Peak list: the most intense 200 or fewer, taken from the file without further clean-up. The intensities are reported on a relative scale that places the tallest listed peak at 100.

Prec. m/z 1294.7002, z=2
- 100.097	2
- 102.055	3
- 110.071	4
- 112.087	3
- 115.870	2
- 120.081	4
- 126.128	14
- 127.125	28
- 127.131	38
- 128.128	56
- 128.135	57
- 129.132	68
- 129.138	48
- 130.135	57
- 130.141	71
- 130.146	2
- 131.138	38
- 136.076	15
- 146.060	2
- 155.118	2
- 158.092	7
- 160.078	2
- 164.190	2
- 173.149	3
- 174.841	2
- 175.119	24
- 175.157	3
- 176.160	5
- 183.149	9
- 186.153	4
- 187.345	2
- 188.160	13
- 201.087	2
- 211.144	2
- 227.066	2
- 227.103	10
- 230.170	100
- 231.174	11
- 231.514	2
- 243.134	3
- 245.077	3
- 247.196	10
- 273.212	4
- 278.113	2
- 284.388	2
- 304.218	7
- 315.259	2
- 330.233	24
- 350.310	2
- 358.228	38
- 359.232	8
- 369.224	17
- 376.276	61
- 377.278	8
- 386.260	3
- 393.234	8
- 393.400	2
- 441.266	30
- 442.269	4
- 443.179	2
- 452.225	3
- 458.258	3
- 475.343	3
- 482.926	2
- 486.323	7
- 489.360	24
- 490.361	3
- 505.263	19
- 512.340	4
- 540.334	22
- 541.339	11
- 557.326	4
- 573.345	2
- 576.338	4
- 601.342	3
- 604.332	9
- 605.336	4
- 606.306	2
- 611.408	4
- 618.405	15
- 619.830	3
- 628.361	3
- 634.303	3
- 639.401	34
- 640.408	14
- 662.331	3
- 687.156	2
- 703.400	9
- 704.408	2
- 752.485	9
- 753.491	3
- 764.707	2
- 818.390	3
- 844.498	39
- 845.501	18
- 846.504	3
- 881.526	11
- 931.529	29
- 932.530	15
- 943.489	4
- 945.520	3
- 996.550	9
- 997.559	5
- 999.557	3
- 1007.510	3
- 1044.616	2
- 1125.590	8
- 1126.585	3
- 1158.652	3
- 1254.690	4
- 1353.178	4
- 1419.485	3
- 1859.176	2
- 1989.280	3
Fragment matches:
ion	m/z
imm. E	102.06
reporter	126.13
reporter	127.13
reporter	127.13
reporter	128.13
reporter	128.14
reporter	129.13
reporter	129.14
reporter	130.14
reporter	130.14
reporter	130.15
reporter	131.14
intact tag	230.17
intact tag iso1	231.17
a1	330.23
b1	358.23
b1 iso1	359.23
y1	376.28
y1 iso1	377.28
b2-CH4SO	441.27
b2-CH4SO iso1	442.27
internal-SPEE	443.18
y2	489.36
y2 iso1	490.36
b2	505.26
b3-CH4SO	540.33
b3-CH4SO iso1	541.34
a3	576.34
b3	604.33
b3 iso1	605.34
y3	618.41
b4-CH4SO	639.40
b4-CH4SO iso1	640.41
b4	703.40
b4 iso1	704.41
b5-CH4SO	752.49
b5-CH4SO iso1	753.49
y5	844.50
y5 iso1	845.50
y5 iso2	846.50
b6-CH4SO	881.53
y6	931.53
y6 iso1	932.53
b6	945.52
b7-CH4SO	996.55
b7-CH4SO iso1	997.56
y7	1044.62
y8	1158.65
Possible peptides:
- [+229.1629]-QM[+15.9949]VVLEDELQNISPEELK[+229.1629] (0.99)
Formula: C107[13C]8H192N24[15N]2O38S
Matched intensity: 79%
Bonds covered: 12 of 17
Taxon: Mus musculus
Observed mass: 2587.386 Da
Order taken from the database: L5-E6, D7-Q10, P14-E15

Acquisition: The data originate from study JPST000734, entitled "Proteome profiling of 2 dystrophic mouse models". The sample material stems from Mus musculus. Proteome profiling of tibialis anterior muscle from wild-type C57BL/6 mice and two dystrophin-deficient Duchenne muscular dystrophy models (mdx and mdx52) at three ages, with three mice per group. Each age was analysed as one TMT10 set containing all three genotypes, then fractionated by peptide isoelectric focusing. Sample conditions: strain: C57BL/6 background; material: tibialis anterior muscle; health: mixed: healthy and Duchenne muscular dystrophy models; time: 16 weeks of age; multiplexed genotypes: wild type, mdx, mdx52 (3 mice each); fraction: IEF fraction 15. Cleavage enzyme: trypsin. Acquisition: HCD on Q Exactive.